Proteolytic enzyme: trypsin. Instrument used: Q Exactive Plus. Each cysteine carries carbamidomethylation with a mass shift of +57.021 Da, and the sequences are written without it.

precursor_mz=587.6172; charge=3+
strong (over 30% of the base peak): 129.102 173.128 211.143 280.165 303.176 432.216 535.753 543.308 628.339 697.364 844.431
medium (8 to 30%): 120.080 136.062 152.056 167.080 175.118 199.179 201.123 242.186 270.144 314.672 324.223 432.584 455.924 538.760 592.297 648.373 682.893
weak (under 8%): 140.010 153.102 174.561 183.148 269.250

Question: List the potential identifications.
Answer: SLS(ph)PLIKFS(ph)PVEQR
Est. probability: 95%

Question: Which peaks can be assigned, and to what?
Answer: 173.128 a(2); 844.431 y(7)-H3PO4; 628.339 y(5); 697.364 y(11)^2; 303.176 y(2); 211.143 PL internal; 543.308 y(9)-H3PO4^2; 432.216 y(3); 535.753 y(8)^2; 270.144 b(3)-H3PO4; 201.123 b(2); 648.373 y(11)-H3PO4^2; 592.297 y(9)^2; 175.118 y(1); 120.080 imm(F); 314.672 y(5)^2; 242.186 IK internal; 183.148 PL-CO internal

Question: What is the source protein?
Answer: HAUS augmin-like complex subunit 6 (HAUS6, Q7Z4H7), residues 906 to 919.

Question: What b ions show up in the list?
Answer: b2.

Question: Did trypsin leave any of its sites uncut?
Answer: The missed-cleavage count is 1, with no cut after K7.

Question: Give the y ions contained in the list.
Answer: y1, y2, y3, y5, y8, y9 and y11.